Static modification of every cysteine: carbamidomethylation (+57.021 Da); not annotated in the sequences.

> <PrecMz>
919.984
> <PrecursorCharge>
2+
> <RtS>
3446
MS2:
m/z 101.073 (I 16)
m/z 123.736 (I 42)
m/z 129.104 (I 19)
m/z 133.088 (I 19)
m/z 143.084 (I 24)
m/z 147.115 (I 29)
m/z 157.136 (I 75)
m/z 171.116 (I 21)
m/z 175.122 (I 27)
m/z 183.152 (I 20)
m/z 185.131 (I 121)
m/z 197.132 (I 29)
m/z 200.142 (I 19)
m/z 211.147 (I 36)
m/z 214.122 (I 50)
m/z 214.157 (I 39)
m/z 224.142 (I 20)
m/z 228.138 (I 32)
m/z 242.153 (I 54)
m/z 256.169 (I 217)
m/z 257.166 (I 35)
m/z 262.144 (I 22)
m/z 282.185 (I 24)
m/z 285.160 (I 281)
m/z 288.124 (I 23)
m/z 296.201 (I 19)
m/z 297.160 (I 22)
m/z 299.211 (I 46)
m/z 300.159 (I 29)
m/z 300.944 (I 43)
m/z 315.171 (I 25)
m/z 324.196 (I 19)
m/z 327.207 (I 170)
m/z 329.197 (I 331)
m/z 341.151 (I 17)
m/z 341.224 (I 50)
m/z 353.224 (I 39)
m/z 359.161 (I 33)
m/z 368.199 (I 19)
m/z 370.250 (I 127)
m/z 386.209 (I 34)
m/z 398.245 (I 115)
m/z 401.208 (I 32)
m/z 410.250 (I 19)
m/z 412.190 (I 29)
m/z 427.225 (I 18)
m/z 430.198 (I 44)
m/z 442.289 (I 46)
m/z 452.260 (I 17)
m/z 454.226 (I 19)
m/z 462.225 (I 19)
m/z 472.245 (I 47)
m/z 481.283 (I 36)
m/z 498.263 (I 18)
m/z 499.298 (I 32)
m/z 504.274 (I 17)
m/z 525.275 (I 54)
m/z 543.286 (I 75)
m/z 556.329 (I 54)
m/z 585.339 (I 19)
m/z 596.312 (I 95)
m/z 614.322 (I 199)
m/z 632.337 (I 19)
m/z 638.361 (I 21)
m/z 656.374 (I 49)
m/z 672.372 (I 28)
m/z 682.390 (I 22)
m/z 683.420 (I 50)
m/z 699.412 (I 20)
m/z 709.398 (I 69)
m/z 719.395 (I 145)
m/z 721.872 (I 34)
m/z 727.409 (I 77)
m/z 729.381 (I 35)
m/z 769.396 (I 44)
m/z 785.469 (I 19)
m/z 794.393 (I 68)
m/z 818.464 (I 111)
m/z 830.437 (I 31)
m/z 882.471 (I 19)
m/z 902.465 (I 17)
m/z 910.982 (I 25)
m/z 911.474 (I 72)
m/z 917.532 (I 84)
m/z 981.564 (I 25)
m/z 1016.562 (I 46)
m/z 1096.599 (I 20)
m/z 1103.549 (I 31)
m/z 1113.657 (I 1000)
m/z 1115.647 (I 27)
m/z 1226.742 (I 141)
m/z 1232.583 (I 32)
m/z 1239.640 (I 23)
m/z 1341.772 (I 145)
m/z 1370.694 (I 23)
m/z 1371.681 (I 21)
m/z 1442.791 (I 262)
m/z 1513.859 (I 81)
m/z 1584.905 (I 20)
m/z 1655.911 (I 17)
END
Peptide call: QLVQMEEVIHQLEDK - fairly high, 90%
Matched intensity: 11%
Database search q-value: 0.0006
Protein: Chromosome partition protein Smc (smc, A0A2X0QQ28)
Location: 685-699
Species: Brochothrix thermosphacta
Fragment annotation: 147.115 = y1, 262.144 = y2, 504.274 = y4, 632.337 = y5, 769.396 = y6, 1239.640 = y10, 1370.694 = y11, 242.153 = b2, 341.224 = b3, 129.104 = y1-H2O, 614.322 = y5-H2O, 224.142 = b2-H2O, 324.196 = b3-NH3, 452.260 = b4-NH3, 101.073 = a1, 214.157 = a2, 910.982 = prec-H2O++, 911.474 = prec-NH3++
Likely also present: IGNLPIESWTGPLDAEK (2+, m/z 920.49): 171.116 = b2, 285.160 = b3, 398.245 = b4, 462.225 = y4, 672.372 = y6, 830.437 = y8, 1103.549 = y10

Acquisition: Experimental condition: material: bacterial cells; medium: meat simulation medium; time: exponential growth phase. Proteolysis: trypsin. Precursors were fragmented using HCD; instrument: Q Exactive HF-X.